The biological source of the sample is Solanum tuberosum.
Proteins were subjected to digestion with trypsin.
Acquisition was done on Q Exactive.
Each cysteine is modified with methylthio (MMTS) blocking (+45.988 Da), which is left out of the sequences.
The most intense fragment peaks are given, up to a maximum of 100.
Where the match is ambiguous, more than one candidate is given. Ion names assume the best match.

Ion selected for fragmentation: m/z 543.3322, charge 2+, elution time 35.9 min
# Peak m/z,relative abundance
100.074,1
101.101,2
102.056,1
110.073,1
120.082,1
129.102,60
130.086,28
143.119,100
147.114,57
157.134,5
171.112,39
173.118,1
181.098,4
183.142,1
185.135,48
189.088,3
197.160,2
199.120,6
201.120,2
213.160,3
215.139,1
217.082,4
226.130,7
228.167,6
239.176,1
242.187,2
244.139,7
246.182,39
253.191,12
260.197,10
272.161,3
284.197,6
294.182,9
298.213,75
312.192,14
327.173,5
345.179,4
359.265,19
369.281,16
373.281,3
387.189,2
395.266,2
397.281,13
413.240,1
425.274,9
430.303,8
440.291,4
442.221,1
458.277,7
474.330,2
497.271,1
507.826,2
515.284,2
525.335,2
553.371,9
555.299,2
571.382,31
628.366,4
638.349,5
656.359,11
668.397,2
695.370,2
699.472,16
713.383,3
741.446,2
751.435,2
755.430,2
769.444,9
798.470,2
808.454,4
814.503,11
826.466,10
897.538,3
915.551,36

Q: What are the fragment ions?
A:
mz,ion
147.114,y1 +K
260.197,y2 +I
373.281,y3 +L
474.330,y4 +T
571.382,y5 +P
699.472,y6 +K
814.503,y7 +D
915.551,y8 +T
458.277,y8++
171.112,b2 +AV
272.161,b3 +T
387.189,b4 +D
515.284,b5 +K
713.383,b7 +PT
826.466,b8 +L
129.102,y1-H2O
130.086,y1-NH3
242.187,y2-H2O
553.371,y5-H2O
897.538,y8-H2O
497.271,b5-H2O
695.370,b7-H2O
808.454,b8-H2O
143.119,a2
798.470,a8
189.088,internal TD-CO
215.139,internal TL
217.082,internal TD
294.182,internal PTL-H2O
312.192,internal PTL
345.179,internal TDK
425.274,internal PTLI

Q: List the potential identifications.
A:
* AVTDKPTLIK	almost certain

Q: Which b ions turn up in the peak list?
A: b2, b3, b4, b5, b7 and b8.

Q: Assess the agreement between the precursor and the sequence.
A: The computed m/z is 543.3319; the error is therefore +0.6 ppm.

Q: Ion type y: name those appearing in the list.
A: y1, y2, y3, y4, y5, y6, y7 and y8.